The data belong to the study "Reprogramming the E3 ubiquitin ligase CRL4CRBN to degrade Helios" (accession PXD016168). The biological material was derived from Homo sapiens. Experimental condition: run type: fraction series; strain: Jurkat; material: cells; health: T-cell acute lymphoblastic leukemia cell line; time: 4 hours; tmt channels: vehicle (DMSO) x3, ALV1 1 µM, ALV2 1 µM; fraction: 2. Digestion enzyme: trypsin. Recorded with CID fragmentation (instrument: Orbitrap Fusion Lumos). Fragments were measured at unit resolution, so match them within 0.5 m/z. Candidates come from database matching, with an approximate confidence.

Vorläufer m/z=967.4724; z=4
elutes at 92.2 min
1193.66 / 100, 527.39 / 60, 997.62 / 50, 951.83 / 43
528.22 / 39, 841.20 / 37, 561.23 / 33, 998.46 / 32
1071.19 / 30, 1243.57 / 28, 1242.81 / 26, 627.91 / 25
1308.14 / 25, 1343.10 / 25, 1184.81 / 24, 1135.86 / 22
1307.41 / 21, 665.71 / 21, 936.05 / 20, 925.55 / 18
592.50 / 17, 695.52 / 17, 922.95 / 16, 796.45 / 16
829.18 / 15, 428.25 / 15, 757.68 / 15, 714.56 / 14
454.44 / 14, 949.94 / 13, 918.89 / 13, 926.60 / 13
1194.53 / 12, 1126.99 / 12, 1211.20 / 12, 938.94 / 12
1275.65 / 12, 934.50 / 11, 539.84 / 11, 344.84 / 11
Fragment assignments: 527.39 = b3; 997.62 = y15++; 841.20 = y12++; 1071.19 = y16++; 1243.57 = y8-NH3; 1242.81 = y19++; 1343.10 = y21++; 1135.86 = y17++; 1307.41 = y20++; 925.55 = b7; 592.50 = b9++; 695.52 = b5; 796.45 = b6; 428.25 = b2; 757.68 = y17+++; 714.56 = y16+++; 926.60 = b7 13C; 344.84 = y3++
Call: (+229.16)-VVVPATEEEAEVDEFPTDGEM(+15.99)SAQEEDRRK(+229.16)
Posterior probability: 0.90
Could also be: none
Mods: a TMT 6/10/11-plex tag on the N-terminus, oxidation on M21 and a TMT 6/10/11-plex tag on K30
Theoretical neutral mass: 3865.8570 Da
Precursor error: +0.9 ppm
Share of listed intensity explained: 46%
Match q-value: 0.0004